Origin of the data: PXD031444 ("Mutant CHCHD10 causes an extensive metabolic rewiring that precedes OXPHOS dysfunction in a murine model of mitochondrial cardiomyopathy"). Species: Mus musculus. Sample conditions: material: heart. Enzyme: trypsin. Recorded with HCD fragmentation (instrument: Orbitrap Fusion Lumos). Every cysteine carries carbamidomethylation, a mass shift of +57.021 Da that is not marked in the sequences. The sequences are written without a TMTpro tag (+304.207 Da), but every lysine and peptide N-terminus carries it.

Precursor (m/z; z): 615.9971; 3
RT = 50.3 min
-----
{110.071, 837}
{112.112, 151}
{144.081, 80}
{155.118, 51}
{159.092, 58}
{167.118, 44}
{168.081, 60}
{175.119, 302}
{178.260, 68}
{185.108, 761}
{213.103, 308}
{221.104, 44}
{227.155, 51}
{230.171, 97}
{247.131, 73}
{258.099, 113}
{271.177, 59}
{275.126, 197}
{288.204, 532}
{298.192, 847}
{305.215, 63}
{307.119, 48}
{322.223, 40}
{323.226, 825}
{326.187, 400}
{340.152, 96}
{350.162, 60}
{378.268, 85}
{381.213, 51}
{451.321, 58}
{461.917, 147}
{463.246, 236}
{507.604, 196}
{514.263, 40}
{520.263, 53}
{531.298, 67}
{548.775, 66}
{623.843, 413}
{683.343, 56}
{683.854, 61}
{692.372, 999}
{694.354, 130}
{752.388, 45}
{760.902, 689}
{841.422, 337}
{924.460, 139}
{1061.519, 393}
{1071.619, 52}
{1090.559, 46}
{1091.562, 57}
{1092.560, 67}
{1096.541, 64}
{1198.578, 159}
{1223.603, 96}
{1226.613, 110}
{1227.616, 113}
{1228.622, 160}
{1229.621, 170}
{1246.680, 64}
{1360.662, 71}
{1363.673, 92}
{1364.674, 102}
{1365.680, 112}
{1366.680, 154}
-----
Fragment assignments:
- imm(H), 110.071
- y2, 288.204
- y8-18, 1061.519
- y6, 841.422
- y1, 175.119
- y7-18, 924.460
- y5, 694.354
- whole tag, 305.215
- y2-17, 271.177
- imm(W), 159.092
- y4-17, 514.263
Matches:
1. IWYHTFYNELR | 0.90
PTMs: only the fixed ones
Chemical formula: C83[13C]7H125N19[15N]2O21
Error: +8.7 ppm
Explained intensity: 24%
Source protein: Beta-actin-like protein 2 (Actbl2, Q8BFZ3)
Position in protein: 86-96
Species: Mus musculus
Measured neutral mass: 1844.969 Da
Residues the ladder does not order: I1-T5, Y7-E9